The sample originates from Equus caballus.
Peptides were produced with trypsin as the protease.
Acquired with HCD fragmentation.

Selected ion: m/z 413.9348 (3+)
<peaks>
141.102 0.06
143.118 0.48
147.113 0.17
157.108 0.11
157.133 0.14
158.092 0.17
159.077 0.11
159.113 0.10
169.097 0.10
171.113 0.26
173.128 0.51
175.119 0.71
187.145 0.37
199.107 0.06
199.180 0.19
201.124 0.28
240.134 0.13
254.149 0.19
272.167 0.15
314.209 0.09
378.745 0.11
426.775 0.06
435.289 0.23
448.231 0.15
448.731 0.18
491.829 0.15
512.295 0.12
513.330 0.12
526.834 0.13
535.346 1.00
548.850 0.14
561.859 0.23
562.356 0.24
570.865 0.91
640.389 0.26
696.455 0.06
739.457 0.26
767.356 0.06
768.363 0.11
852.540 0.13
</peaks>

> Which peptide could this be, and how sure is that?
VASLLVKRTPR
Conf.: 99%

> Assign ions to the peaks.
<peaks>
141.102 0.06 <?>
143.118 0.48 <a2>
147.113 0.17 <?>
157.108 0.11 <y1-H2O>
157.133 0.14 <?>
158.092 0.17 <y1-NH3>
159.077 0.11 <internal AS>
159.113 0.10 <?>
169.097 0.10 <?>
171.113 0.26 <b2>
173.128 0.51 <internal SL-CO>
175.119 0.71 <y1>
187.145 0.37 <?>
199.107 0.06 <internal TP>
199.180 0.19 <?>
201.124 0.28 <internal SL>
240.134 0.13 <b3-H2O>
254.149 0.19 <?>
272.167 0.15 <?>
314.209 0.09 <internal SLL>
378.745 0.11 <y6 2+>
426.775 0.06 <y7-NH3 2+>
435.289 0.23 <y7 2+>
448.231 0.15 <?>
448.731 0.18 <?>
491.829 0.15 <y8 2+>
512.295 0.12 <y4-NH3>
513.330 0.12 <?>
526.834 0.13 <y9-NH3 2+>
535.346 1.00 <y9 2+>
548.850 0.14 <?>
561.859 0.23 <y10-H2O 2+>
562.356 0.24 <y10-NH3 2+>
570.865 0.91 <y10 2+>
640.389 0.26 <y5-NH3>
696.455 0.06 <?>
739.457 0.26 <y6-NH3>
767.356 0.06 <?>
768.363 0.11 <?>
852.540 0.13 <y7-NH3>
</peaks>

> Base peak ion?
m/z 535.346 represents y9 2+, namely the last 9 residues (SLLVKRTPR), charge 2+.